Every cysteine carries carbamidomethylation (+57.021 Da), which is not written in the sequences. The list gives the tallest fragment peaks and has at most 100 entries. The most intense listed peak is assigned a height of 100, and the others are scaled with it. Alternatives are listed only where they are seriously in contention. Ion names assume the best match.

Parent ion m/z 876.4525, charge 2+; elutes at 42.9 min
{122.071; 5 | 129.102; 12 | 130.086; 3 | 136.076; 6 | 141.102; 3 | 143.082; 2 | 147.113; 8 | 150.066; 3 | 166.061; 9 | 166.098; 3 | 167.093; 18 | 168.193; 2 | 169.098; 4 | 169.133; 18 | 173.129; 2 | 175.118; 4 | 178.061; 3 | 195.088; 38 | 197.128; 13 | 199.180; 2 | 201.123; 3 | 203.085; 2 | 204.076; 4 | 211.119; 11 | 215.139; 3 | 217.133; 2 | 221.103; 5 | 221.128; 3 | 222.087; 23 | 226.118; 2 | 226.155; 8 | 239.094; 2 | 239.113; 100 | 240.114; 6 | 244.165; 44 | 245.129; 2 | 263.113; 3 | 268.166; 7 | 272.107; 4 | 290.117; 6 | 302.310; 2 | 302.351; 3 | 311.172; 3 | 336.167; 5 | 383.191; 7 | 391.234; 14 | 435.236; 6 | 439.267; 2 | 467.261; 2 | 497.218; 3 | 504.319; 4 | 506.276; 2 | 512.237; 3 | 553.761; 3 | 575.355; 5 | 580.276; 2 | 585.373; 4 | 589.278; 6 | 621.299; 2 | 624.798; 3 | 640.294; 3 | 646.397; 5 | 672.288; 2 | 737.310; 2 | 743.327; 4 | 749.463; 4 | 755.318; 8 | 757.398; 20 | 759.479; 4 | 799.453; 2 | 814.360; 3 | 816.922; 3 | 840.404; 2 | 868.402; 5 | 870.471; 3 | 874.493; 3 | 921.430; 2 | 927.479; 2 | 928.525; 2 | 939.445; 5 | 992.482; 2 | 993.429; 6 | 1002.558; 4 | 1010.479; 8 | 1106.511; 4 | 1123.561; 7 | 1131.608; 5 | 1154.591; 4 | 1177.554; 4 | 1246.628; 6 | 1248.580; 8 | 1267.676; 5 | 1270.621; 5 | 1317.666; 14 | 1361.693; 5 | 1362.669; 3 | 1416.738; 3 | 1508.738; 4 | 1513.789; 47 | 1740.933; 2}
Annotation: 239.113 is b2; 1513.789 is y14; 244.165 is y2; 757.398 is y14++; 169.133 is internal-PV-CO; 1317.666 is y12; 391.234 is y3; 197.128 is internal-PV; 129.102 is y1-H2O; 211.119 is a2; 1248.580 is b12; 147.113 is y1; 226.155 is y2-H2O; 268.166 is internal-PVA; 383.191 is internal-PVAD; 993.429 is b9; 589.278 is b11++; 1246.628 is y11; 435.236 is b4; 1131.608 is y10; 336.167 is b3; 221.103 is b2-H2O; 646.397 is y6; 575.355 is y5; 1106.511 is b10; 759.479 is y7; 1002.558 is y9; 1177.554 is b11; 504.319 is y4; 1508.738 is b14; 512.237 is internal-PVADE; 640.294 is internal-PVADEQ; 130.086 is y1-NH3; 816.922 is y15-H2O++; 624.798 is b12++; 1416.738 is y13; 497.218 is b9++; 553.761 is b10++; 143.082 is internal-AA; 245.129 is internal-FP; 621.299 is b6; 580.276 is b11-H2O++; 506.276 is b5; 217.133 is internal-FP-CO
Candidate: THPVADEQDIAALFPK (99%)
Formula: C79H122N20O25
Precursor error: +0.8 ppm
Backbone bonds with an ion: 13 of 15
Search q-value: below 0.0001
Observed mass: 1750.890 Da
Residues whose order the peaks leave open: T1-H2, Q8-D9

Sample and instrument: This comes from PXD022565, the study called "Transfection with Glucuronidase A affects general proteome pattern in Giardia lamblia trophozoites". The sample derives from Giardia duodenalis assemblage B. The sample: strain: WBC6; material: trophozoites; genotype: wild type (untransfected); medium: modified TYI-S-33. Proteins were subjected to digestion with trypsin. MS2 spectra: HCD, acquired on Q Exactive HF.